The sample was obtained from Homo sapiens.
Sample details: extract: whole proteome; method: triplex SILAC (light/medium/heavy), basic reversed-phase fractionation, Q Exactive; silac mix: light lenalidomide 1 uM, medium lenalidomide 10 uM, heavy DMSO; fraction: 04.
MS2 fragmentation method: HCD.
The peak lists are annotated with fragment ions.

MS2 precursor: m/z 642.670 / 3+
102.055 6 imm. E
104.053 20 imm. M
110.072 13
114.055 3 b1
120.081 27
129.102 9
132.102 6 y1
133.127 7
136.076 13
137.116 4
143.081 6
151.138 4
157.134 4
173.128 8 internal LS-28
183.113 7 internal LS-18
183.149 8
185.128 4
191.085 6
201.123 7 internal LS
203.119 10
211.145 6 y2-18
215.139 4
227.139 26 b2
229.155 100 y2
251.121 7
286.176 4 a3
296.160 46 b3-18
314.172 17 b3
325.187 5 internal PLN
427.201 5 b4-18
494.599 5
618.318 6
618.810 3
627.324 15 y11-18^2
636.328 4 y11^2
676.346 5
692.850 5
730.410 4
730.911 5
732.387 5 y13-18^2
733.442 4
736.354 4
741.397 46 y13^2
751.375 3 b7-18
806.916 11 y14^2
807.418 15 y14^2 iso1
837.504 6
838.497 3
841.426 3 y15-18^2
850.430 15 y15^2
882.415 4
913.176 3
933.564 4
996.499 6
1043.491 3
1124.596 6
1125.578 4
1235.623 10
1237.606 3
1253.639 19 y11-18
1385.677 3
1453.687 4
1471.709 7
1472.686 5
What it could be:
- (ac)-ALSMPLNGLKEEDKEPL | 90%
Formula: C84H140N20O29S
Calculated mass: 1924.9816 Da
Intensity explained: 63%
Backbone bonds with an ion: 7 of 16
Observed mass: 1924.988 Da